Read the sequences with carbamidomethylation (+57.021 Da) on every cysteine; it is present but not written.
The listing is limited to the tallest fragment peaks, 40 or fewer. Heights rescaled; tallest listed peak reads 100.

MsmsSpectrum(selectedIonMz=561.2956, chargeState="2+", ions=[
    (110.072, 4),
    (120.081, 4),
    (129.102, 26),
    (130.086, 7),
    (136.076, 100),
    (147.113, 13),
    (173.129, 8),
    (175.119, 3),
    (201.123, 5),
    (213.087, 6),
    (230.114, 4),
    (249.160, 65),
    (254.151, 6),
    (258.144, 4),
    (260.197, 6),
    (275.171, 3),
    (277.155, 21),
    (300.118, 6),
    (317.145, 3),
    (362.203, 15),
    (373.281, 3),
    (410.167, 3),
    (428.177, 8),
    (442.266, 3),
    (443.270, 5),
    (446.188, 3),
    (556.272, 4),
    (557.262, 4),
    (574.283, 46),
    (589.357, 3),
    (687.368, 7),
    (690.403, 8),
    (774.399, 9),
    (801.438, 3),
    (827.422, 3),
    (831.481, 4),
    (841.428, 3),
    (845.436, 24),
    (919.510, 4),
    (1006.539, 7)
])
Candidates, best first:
1. YLASLPDSQK, 99%
Mods: none; Theoretical neutral mass: 1120.5764 Da; Matched intensity: 83%; Cleavages seen: 7 of 9; Organism: Spodoptera frugiperda; Order not shown by the fragments: Y1-L2, P6-D7
Marked peaks: y1-H2O 129.102, y1-NH3 130.086, imm. Y 136.076, y1 147.113, SL-CO internal 173.129, SL internal 201.123, PD internal 213.087, a2 249.160, y2-NH3 258.144, y2 275.171, b2 277.155, PDS internal 300.118, y3 362.203, PDSQ internal 428.177, y5-H2O 556.272, y5-NH3 557.262, y5 574.283, y6 687.368, y7 774.399, y8-H2O 827.422, y8 845.436

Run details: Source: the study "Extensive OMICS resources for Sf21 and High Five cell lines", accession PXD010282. The study covers Spodoptera frugiperda and Trichoplusia ni. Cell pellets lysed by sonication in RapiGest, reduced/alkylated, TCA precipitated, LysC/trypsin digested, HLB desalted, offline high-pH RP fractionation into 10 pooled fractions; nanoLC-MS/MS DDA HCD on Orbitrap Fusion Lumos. The sample: strain: Sf21; material: cells; extract: tryptic peptides, high pH reversed-phase prefractionated; method: MaxQuant Andromeda peak list, HCD FTMS. The sample was digested using trypsin. These are deconvoluted peaks, so an ion of higher charge, the precursor included, can appear at its 1+ m/z.